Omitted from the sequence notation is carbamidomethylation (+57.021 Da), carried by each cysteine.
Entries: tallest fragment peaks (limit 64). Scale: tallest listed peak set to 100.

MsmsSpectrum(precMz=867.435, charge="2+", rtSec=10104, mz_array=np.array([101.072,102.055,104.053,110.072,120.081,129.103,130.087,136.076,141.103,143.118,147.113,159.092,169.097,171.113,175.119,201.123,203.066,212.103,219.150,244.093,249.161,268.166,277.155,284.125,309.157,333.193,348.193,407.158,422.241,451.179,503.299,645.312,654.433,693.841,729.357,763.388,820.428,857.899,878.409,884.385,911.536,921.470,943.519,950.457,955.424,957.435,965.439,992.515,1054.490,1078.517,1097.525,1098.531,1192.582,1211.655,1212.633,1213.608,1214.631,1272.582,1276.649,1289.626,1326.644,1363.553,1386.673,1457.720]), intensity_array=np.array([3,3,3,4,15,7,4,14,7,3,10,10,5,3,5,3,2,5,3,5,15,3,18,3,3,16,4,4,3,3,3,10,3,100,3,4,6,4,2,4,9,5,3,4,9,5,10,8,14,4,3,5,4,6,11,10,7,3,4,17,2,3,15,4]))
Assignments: 147.113 = y1 | 333.193 = y2 | 503.299 = y4 | 763.388 = y6 | 878.409 = y7 | 965.439 = y8 | 1078.517 = y9 | 1192.582 = y10 | 1289.626 = y11 | 645.312 = y11++ | 1386.673 = y12 | 693.841 = y12++ | 1457.720 = y13 | 729.357 = y13++ | 277.155 = b2 | 348.193 = b3 | 129.103 = y1-H2O | 130.087 = y1-NH3 | 1272.582 = y11-NH3 | 249.161 = a2 | 141.103 = AP-CO internal | 143.118 = AV-CO internal | 169.097 = AP internal | 171.113 = AV internal | 201.123 = IS internal | 203.066 = SD internal | 212.103 = PN internal | 309.157 = PPN internal | 422.241 = PPNI internal | 102.055 = E immonium | 104.053 = M immonium | 136.076 = Y immonium | 159.092 = W immonium
Ranking:
1. IYAPPNISDMEAVWK (high, 99%)
Mods: none; Theoretical neutral mass: 1732.8494 Da; Matched intensity: 65%; Bonds covered: 11 of 14; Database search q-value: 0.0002; Measured neutral mass: 1732.855 Da; Termini: one end was not made by the enzyme; Order taken from the database: I1-Y2, M10-E11, A12-V13

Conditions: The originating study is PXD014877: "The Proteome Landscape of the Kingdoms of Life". The digestion used trypsin. How were the spectra acquired? On Q Exactive, using HCD.